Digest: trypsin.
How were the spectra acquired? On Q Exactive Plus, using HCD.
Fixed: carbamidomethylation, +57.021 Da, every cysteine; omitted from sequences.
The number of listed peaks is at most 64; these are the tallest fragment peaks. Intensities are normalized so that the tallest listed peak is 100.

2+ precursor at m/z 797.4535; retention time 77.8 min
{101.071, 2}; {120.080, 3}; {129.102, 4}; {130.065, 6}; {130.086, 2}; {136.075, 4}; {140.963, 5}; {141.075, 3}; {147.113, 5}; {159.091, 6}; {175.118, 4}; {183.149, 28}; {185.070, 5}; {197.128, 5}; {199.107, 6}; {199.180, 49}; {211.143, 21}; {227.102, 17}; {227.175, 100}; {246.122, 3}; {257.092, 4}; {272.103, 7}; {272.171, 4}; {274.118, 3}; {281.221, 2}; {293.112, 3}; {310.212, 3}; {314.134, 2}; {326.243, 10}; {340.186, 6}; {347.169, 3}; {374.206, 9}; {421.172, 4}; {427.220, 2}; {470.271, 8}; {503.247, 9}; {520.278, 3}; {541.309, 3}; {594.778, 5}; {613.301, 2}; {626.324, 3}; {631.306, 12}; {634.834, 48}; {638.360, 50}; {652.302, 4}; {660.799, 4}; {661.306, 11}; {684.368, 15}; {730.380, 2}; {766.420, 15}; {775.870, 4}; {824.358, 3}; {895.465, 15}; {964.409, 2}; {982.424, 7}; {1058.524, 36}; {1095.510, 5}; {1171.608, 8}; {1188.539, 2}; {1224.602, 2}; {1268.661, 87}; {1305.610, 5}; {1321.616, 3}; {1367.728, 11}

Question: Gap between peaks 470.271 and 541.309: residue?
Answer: The observed gap, 71.038, agrees with the residue mass of alanine (A), 71.037.

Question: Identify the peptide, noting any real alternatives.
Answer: IIVPIYEQPAPTPR [99%]

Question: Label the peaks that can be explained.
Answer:
b2	227.175
y11	1268.661
y6	638.360
a2	199.180
y11^2	634.834
y9	1058.524
int(PI-28)	183.149
int(PI)	211.143
y7	766.420
y8	895.465
y12^2	684.368
int(PIYEQ)	631.306
y12	1367.728
b3	326.243
int(PIYE)	503.247
int(PIY)	374.206
y10	1171.608
y4	470.271
int(PT)	199.107
int(VP)	197.128
y2	272.171
int(YEQ)	421.172
imm(Y)	136.075
y1	175.118
y5	541.309
int(IVP)	310.212
int(YE)	293.112
y11-17^2	626.324
imm(Q)	101.071

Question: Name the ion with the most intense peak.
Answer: m/z 227.175: b2, the first 2 residues (II), charge 1+.